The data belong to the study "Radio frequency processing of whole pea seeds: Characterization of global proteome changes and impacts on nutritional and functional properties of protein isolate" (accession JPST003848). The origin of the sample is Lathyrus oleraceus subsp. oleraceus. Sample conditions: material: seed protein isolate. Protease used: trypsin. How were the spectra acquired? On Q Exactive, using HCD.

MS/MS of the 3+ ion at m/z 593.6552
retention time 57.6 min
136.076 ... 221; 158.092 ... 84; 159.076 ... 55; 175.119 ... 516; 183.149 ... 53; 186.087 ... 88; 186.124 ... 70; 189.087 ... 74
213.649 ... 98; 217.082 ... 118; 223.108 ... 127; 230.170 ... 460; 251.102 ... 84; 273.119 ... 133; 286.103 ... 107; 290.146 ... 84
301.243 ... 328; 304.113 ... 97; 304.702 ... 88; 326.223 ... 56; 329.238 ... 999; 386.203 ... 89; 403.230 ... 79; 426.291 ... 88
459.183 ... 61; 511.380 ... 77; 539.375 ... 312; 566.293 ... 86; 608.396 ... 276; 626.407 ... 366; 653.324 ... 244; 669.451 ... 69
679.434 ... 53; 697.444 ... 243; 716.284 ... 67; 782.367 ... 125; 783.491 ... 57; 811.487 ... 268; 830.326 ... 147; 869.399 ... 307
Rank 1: [TMT6plex]-VPLSANVSESYLDR
Reliability: secure, 99%
Modifications: a TMT 6/10/11-plex tag on the N-terminus | Chemical formula: C75[13C]4H128N19[15N]O26 | Calculated monoisotopic mass: 1777.9413 Da | Matched intensity: 91% | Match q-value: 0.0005 | Protein match: Seed biotin-containing protein sbp65 (KIW84_057597, A0A9D4X2N1) | Position in protein: 62-75 | Taxon: Pisum sativum | Residues whose order the peaks leave open: none
Peak annotations: immonium Y = 136.076 | y1-NH3 = 158.092 | SA internal = 159.076 | y1 = 175.119 | AN internal = 186.087 | SE-CO internal = 189.087 | SE internal = 217.082 | SY-CO internal = 223.108 | tag ion = 230.170 | SY internal = 251.102 | y2-NH3 = 273.119 | SES-H2O internal = 286.103 | y2 = 290.146 | a1 = 301.243 | SES internal = 304.113 | b1 = 329.238 | y3-NH3 = 386.203 | y3 = 403.230 | b2 = 426.291 | a3 = 511.380 | b3 = 539.375 | y4 = 566.293 | b4-H2O = 608.396 | b4 = 626.407 | y5 = 653.324 | a5 = 669.451 | b5-H2O = 679.434 | b5 = 697.444 | y6 = 782.367 | a6 = 783.491 | b6 = 811.487 | y7 = 869.399